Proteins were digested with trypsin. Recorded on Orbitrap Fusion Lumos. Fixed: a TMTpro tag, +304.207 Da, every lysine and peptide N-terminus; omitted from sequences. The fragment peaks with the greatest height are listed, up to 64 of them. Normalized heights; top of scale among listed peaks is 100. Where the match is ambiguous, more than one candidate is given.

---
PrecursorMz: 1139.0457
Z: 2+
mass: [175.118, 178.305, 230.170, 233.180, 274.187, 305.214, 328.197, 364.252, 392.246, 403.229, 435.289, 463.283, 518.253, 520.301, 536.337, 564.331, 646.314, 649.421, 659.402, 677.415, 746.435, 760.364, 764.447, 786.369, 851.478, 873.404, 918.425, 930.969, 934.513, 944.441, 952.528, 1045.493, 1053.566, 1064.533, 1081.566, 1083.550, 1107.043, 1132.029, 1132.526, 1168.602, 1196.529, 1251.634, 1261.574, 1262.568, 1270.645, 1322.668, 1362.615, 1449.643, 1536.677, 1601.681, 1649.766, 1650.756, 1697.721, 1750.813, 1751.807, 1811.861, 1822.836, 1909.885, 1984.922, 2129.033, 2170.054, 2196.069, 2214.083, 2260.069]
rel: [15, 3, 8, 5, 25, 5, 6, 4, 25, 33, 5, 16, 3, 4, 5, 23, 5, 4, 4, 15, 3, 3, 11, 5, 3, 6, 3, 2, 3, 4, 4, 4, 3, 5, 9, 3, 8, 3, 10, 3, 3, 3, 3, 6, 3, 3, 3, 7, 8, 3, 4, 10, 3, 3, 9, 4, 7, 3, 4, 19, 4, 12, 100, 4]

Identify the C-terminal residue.
Arginine, written R.

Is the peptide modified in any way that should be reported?
Yes - oxidation on M14.

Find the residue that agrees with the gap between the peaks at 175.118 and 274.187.
The gap amounts to 99.069; the matching residue is valine (V) at residue mass 99.068.

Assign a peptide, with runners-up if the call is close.
SATLSSTESTASGM(+15.99)QDEVR
Est. probability: 0.99

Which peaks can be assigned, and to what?
175.118 [y1]; 274.187 [y2]; 305.214 [tag ion]; 364.252 [a1]; 392.246 [b1]; 403.229 [y3]; 435.289 [a2]; 463.283 [b2]; 518.253 [y4]; 536.337 [a3]; 564.331 [b3]; 646.314 [y5]; 649.421 [a4]; 659.402 [b4-H2O]; 677.415 [b4]; 746.435 [b5-H2O]; 764.447 [b5]; 786.369 [y7-CH4SO]; 851.478 [b6]; 873.404 [y8-CH4SO]; 934.513 [b7-H2O]; 944.441 [y9-CH4SO]; 952.528 [b7]; 1045.493 [y10-CH4SO]; 1081.566 [b8]; 1107.043 [precursor-CH4SO(2+)]; 1132.526 [y11-CH4SO]; 1168.602 [b9]; 1196.529 [y11]; 1251.634 [b10-H2O]; 1322.668 [b11-H2O]; 1362.615 [y13-CH4SO]; 1449.643 [y14-CH4SO]; 1536.677 [y15-CH4SO]; 1649.766 [y16-CH4SO]; 1750.813 [y17-CH4SO]

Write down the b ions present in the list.
b1, b2, b3, b4, b5, b6, b7, b8 and b9.

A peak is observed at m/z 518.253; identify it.
m/z 518.253 = y4; the last 4 residues (DEVR), charge 1+.

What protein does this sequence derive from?
A-kinase anchor protein 12 (Akap12, Q9WTQ5), residues 626 to 644.

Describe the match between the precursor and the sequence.
Taking 1139.0454 as the calculated m/z, the error equals +0.3 ppm.